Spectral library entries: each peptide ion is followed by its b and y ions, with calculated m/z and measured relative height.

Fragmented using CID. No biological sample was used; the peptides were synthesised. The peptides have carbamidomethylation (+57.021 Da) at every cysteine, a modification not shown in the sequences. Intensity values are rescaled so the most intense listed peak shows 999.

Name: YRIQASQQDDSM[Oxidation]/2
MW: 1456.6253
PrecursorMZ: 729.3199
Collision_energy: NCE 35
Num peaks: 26
253.0853 237 y2
320.1717 227 b2
360.1954 3 b6(2+)
368.1122 101 y3
424.2247 3 b7(2+)
433.2558 152 b3
483.1392 189 y4
488.2540 6 b8(2+)
545.7675 8 b9(2+)
561.3143 867 b4
603.2809 28 b10(2+)
611.1978 472 y5
632.3515 999 b5
646.7969 180 b11(2+)
719.3835 384 b6
739.2563 72 y6
826.2883 587 y7
847.4421 727 b7
897.3254 481 y8
975.5007 599 b8
1025.3840 138 y9
1090.5276 319 b9
1138.4681 256 y10
1205.5546 440 b10
1292.5865 325 b11
1294.5692 13 y11

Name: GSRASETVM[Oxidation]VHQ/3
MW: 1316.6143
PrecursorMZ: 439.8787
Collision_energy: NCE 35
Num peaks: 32
145.0608 2 b2
147.0764 52 y1
192.1055 2 y3(2+)
230.1192 5 b5(2+)
265.6232 109 y4(2+)
284.1353 96 y2
294.6404 46 b6(2+)
301.1619 13 b3
315.1574 177 y5(2+)
345.1643 168 b7(2+)
365.6812 247 y6(2+)
372.1990 151 b4
383.2037 314 y3
394.6985 312 b8(2+)
430.2025 49 y7(2+)
459.2310 293 b5
468.2162 174 b9(2+)
473.7186 1 y8(2+)
509.2371 13 y9(2+)
517.7504 84 b10(2+)
530.2391 999 y4
586.2798 182 b11(2+)
587.2877 32 y10(2+)
588.2736 155 b6
629.3076 165 y5
689.3213 136 b7
730.3552 64 y6
788.3897 33 b8
859.3978 3 y7
935.4251 1 b9
1017.4670 2 y9
1034.4935 1 b10

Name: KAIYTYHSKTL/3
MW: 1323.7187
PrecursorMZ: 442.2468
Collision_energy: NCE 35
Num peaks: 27
132.1019 14 y1
157.1153 19 b3(2+)
181.1259 2 y3(2+)
200.1394 24 b2
233.1496 107 y2
289.1708 3 b5(2+)
293.1714 228 y5(2+)
313.2234 28 b3
361.2445 24 y3
374.7030 22 y6(2+)
425.2269 359 y7(2+)
448.2766 72 y4
476.2867 20 b4
482.7480 28 b8(2+)
506.7585 164 y8(2+)
546.7955 297 b9(2+)
563.3006 230 y9(2+)
577.3344 93 b5
585.3355 181 y5
597.3193 193 b10(2+)
598.8192 999 y10(2+)
740.3978 77 b6
748.3988 24 y6
849.4465 41 y7
877.4567 2 b7
964.4887 68 b8
1012.5098 22 y8

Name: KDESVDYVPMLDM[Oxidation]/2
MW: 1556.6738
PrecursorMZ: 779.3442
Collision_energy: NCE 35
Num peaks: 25
244.1292 2 b2
281.0802 28 y2
373.1718 4 b3
394.1642 27 y3
419.1849 5 b7(2+)
460.2038 3 b4
517.2455 2 b9(2+)
525.2047 6 y4
559.2722 54 b5
622.2575 976 y5
639.3077 12 b11(2+)
674.2991 34 b6
721.3259 144 y6
837.3625 142 b7
884.3892 27 y7
936.4309 999 b8
999.4162 55 y8
1033.4836 10 b9
1098.4846 1 y9
1164.5242 53 b10
1185.5166 5 y10
1277.6083 67 b11
1314.5592 3 y11
1392.6351 61 b12
1429.5862 3 y12

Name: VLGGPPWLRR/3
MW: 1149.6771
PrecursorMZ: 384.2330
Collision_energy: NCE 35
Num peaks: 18
166.1137 1 y2(2+)
175.1190 1 y1
213.1598 105 b2
222.6557 1 y3(2+)
270.1812 3 b3
315.6954 1 y4(2+)
327.2027 3 b4
412.7481 8 y6(2+)
424.2554 3 b5
441.2589 13 y7(2+)
444.3041 1 y3
469.7696 999 y8(2+)
488.7900 1 b9(2+)
521.3082 1 b6
526.3116 92 y9(2+)
630.3834 1 y4
707.3875 1 b7
727.4362 1 y5

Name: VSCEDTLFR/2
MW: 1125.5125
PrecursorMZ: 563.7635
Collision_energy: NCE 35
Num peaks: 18
175.1190 23 y1
187.1077 34 b2
322.1874 129 y2
326.1767 2 y5(2+)
347.1384 19 b3
435.2714 74 y3
470.7133 999 y7(2+)
476.1810 56 b4
514.2293 321 y8(2+)
536.3191 137 y4
591.2079 53 b5
651.3461 240 y5
692.2556 22 b6
780.3887 307 y6
805.3397 52 b7
940.4193 310 y7
952.4081 36 b8
1027.4513 118 y8

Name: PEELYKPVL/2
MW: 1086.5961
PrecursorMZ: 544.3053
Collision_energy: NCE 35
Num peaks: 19
227.1026 523 b2
231.1703 24 y2
310.1943 12 y5(2+)
328.2231 383 y3
356.1452 497 b3
366.7364 3 y6(2+)
380.6974 3 b6(2+)
429.2238 43 b7(2+)
456.3181 382 y4
469.2293 534 b4
478.7580 749 b8(2+)
619.3813 652 y5
632.2926 521 b5
732.4655 445 y6
760.3876 307 b6
857.4404 23 b7
861.5081 999 y7
956.5088 213 b8
990.5506 136 y8

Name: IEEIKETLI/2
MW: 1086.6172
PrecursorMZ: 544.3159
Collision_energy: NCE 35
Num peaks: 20
243.1339 470 b2
245.1860 74 y2
302.1892 1 y5(2+)
307.1814 1 b5(2+)
346.2336 10 y3
372.1765 209 b3
422.2266 41 b7(2+)
423.2526 10 y7(2+)
475.2762 34 y4
478.7686 230 b8(2+)
485.2606 256 b4
487.7739 29 y8(2+)
603.3712 263 y5
613.3555 28 b5
716.4553 235 y6
742.3981 44 b6
843.4458 229 b7
845.4979 999 y7
956.5299 645 b8
974.5405 95 y8

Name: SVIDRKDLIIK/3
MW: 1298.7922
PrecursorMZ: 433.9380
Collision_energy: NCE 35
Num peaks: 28
147.1128 8 y1
187.1077 61 b2
187.1441 61 y3(2+)
243.6861 1 y4(2+)
260.1969 7 y2
286.1635 1 b5(2+)
300.1918 4 b3
301.1996 1 y5(2+)
350.2110 1 b6(2+)
365.2471 3 y6(2+)
373.2809 5 y3
407.7245 20 b7(2+)
415.2187 54 b4
443.2976 89 y7(2+)
464.2665 3 b8(2+)
486.3650 20 y4
500.8111 53 y8(2+)
520.8086 10 b9(2+)
557.3531 999 y9(2+)
571.3198 2 b5
577.3506 16 b10(2+)
601.3920 10 y5
606.8873 13 y10(2+)
699.4148 1 b6
729.4869 1 y6
814.4418 1 b7
927.5258 1 b8
1040.6099 1 b9